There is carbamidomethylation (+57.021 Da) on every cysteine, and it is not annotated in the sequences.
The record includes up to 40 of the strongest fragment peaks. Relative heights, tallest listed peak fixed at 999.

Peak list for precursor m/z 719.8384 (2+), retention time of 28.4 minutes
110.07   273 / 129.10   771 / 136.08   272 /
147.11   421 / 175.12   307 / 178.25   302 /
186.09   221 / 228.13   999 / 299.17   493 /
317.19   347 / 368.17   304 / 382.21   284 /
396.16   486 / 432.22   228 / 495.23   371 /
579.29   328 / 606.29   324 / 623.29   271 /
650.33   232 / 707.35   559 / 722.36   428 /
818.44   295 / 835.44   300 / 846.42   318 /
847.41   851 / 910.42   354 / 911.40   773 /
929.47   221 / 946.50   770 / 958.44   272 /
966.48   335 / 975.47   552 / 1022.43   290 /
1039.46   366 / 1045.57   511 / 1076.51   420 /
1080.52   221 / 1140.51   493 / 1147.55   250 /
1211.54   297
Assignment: INATQGM(+15.99)GAFN(+0.98)AAR
Estimated confidence: secure, 99%
Mods: oxidation on M7 and deamidation on N11 | Chemical formula: C59H95N19O21S | Theoretical neutral mass: 1437.6671 Da | Mass error: -3.3 ppm | Bond coverage: 10 of 13 | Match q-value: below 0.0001 | Measured neutral mass: 1437.662 Da | Order not fixed by the main ion series: I1-N2, G6-M7
Peak annotations:
110.07   273 none / 129.10   771 none / 136.08   272 none /
147.11   421 none / 175.12   307 y1 / 178.25   302 none /
186.09   221 none / 228.13   999 b2 / 299.17   493 b3 /
317.19   347 y3 / 368.17   304 none / 382.21   284 b4-18 /
396.16   486 none / 432.22   228 y4 / 495.23   371 none /
579.29   328 y5 / 606.29   324 none / 623.29   271 none /
650.33   232 y6 / 707.35   559 y7 / 722.36   428 none /
818.44   295 none / 835.44   300 none / 846.42   318 none /
847.41   851 y9-64 / 910.42   354 none / 911.40   773 y9 /
929.47   221 none / 946.50   770 none / 958.44   272 none /
966.48   335 none / 975.47   552 y10-64 / 1022.43   290 y10-17 /
1039.46   366 y10 / 1045.57   511 none / 1076.51   420 y11-64 /
1080.52   221 none / 1140.51   493 y11 / 1147.55   250 y12-64 /
1211.54   297 y12

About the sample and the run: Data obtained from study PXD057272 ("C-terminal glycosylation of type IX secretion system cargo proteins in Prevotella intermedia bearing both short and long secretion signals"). The origin of the sample is Prevotella intermedia ATCC 25611 = DSM 20706. The digesting enzyme was trypsin. Data were collected with HCD fragmentation on Orbitrap Fusion Lumos.